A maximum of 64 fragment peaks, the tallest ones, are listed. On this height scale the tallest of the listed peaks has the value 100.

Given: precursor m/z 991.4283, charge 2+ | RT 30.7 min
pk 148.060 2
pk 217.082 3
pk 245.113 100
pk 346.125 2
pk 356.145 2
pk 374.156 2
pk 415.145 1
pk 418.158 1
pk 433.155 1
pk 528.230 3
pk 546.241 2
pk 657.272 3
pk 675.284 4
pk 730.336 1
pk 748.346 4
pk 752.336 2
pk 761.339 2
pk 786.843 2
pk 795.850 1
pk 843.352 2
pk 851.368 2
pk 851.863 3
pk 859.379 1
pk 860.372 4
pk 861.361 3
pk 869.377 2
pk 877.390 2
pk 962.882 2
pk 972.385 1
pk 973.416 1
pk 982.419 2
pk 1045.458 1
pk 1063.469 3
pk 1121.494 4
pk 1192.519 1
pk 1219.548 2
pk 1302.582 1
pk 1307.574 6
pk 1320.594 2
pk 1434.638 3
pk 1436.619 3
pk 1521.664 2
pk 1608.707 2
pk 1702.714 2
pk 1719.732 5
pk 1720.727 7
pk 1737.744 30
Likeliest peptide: SEESLEWEKTTNSSEPE
Assignment confidence: 99%
Could also be: -
Modifications: none; Chemical formula: C82H124N20O37; Precursor error: -0.8 ppm; Bonds covered: 13 of 16
Annotation: 148.06 -> y1 | 217.08 -> b2 | 245.11 -> y2 | 346.13 -> b3 | 356.15 -> y3-H2O | 374.16 -> y3 | 415.15 -> b4-H2O | 418.16 -> internal NSSE | 433.16 -> b4 | 528.23 -> b5-H2O | 546.24 -> b5 | 657.27 -> b6-H2O | 675.28 -> b6 | 752.34 -> b13-H2O++ | 761.34 -> b13++ | 795.85 -> b14-H2O++ | 843.35 -> b7-H2O | 860.37 -> b15-H2O++ | 861.36 -> b7 | 869.38 -> b15++ | 972.39 -> b8-H2O | 982.42 -> precursor-H2O++ | 1121.49 -> y10 | 1219.55 -> b10 | 1302.58 -> b11-H2O | 1307.57 -> y11 | 1320.59 -> b11 | 1434.64 -> b12 | 1436.62 -> y12 | 1521.66 -> b13 | 1608.71 -> b14 | 1719.73 -> b15-H2O | 1720.73 -> b15-NH3 | 1737.74 -> b15

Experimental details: The sample: run type: standard. Fragmented by HCD. No biological sample was used; the peptides were synthesised.